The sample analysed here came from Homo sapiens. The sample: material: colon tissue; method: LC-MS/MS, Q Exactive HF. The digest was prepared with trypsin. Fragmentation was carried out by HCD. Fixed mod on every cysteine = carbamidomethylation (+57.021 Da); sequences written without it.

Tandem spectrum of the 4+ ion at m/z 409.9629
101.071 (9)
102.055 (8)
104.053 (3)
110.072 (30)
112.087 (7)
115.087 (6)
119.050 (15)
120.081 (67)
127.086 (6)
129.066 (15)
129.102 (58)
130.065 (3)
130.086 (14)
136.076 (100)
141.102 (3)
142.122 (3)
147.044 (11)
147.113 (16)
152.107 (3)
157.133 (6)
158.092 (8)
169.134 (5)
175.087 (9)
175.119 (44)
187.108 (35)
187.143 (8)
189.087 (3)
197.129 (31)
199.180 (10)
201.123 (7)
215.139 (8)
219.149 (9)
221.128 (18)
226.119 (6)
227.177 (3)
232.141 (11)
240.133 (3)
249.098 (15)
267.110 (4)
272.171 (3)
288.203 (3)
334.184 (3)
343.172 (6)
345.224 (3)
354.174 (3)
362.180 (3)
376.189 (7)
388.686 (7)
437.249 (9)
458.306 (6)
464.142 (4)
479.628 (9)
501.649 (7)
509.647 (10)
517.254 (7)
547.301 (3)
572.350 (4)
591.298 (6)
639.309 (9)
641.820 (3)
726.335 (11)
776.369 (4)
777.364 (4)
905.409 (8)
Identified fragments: 175.119 y1 +R; 437.249 y3 +YV; 639.309 y5 +SD; 776.369 y6 +H; 388.686 y6^2; 905.409 y7 +E; 517.254 y8^2 +K; 158.092 y1-NH3; 102.055 a1; 215.139 a2; 199.180 int IL-CO; 227.177 int IL; 249.098 int EH-H2O; 267.110 int EH; 110.072 imm. H; 112.087 imm. R-NH3; 120.081 imm. F; 136.076 imm. Y
Sequence: EILTFKEHSDYVR
Reliability: secure, 99%
Other contenders: none in contention
Formula: C74H113N19O23
Mass error: -1.9 ppm
Explained intensity: 46%
Taxon: Homo sapiens